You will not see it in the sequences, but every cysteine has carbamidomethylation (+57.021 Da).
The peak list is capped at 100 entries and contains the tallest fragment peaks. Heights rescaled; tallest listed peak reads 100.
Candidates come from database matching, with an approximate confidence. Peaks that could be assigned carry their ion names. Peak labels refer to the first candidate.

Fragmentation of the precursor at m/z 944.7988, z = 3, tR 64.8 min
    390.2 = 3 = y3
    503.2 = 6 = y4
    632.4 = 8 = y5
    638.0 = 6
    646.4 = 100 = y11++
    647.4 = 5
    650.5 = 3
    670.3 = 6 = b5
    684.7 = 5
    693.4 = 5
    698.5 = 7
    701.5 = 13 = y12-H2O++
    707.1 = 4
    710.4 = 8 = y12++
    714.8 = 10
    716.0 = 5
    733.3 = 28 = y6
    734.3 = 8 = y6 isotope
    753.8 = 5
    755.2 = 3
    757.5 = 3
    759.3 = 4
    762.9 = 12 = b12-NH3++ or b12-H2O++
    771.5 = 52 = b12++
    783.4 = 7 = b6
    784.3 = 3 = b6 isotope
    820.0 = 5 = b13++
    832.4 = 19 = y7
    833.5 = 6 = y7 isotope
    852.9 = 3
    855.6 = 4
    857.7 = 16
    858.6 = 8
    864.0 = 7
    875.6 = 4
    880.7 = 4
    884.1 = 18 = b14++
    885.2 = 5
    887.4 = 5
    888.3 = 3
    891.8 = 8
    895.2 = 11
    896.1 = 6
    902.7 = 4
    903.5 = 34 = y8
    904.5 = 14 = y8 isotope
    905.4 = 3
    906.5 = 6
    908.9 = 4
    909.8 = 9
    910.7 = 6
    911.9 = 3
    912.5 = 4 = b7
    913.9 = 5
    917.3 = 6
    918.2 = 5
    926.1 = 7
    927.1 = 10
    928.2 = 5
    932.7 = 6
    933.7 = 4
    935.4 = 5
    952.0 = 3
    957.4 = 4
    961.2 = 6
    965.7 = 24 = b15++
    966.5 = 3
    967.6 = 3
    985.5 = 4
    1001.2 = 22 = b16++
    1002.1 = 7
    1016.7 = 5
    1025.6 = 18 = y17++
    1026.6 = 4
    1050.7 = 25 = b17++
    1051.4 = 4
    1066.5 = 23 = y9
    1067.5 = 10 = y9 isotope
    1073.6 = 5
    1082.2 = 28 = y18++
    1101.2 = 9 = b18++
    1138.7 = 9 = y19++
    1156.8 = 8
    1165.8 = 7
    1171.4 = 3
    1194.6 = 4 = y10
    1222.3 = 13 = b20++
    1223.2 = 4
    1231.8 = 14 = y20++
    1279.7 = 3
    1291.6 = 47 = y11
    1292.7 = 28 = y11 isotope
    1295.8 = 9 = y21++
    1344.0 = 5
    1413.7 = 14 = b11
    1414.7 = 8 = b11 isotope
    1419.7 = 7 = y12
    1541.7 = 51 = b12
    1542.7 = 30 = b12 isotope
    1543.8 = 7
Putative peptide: LEQWLIENHSYQPQYAVTELNEK
Est. probability: 0.99
Mods: none | Monoisotopic mass: 2831.3766 Da | Error: -0.7 ppm | Share of listed intensity explained: 70% | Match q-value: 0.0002 | Observed mass: 2831.375 Da

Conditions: Peptides were produced with trypsin as the protease. The data were collected using CID fragmentation. MS2 resolution: low (0.5 m/z tolerance).